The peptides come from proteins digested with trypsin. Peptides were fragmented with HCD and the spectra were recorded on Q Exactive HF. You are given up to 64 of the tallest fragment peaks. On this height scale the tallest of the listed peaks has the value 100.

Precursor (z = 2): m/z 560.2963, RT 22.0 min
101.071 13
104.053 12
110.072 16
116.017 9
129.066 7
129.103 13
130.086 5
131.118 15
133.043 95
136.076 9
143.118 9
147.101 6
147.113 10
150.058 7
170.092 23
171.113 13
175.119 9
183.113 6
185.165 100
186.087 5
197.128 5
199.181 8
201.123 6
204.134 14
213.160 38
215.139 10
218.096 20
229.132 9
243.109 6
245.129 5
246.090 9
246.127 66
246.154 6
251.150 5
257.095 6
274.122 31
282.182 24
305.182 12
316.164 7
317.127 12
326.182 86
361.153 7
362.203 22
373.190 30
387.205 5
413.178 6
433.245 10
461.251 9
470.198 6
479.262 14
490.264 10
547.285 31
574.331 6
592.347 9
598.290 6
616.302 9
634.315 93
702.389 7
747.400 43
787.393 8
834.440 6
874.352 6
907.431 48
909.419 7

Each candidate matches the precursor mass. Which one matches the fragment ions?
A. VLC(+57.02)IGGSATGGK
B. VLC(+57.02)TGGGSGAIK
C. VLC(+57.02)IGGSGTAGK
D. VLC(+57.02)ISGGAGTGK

Answer: D (VLC(+57.02)ISGGAGTGK).

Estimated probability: 99%
Assigned peaks:
m/z 101.07: internal GA-28
m/z 129.07: internal GA
m/z 129.10: y1-18
m/z 130.09: y1-17
m/z 133.04: immonium C(cam)
m/z 147.11: y1
m/z 183.11: internal IS-18
m/z 185.17: a2
m/z 186.09: internal GGA
m/z 201.12: internal IS
m/z 204.13: y2
m/z 213.16: b2
m/z 243.11: internal GGAG
m/z 246.13: internal LC(+57.02)-28
m/z 274.12: internal LC(+57.02)
m/z 305.18: y3
m/z 361.15: internal C(+57.02)IS
m/z 362.20: y4
m/z 373.19: b3
m/z 387.21: internal LC(+57.02)I
m/z 433.25: y5
m/z 490.26: y6
m/z 547.29: y7
m/z 616.30: y8-18
m/z 634.32: y8
m/z 747.40: y9
m/z 907.43: y10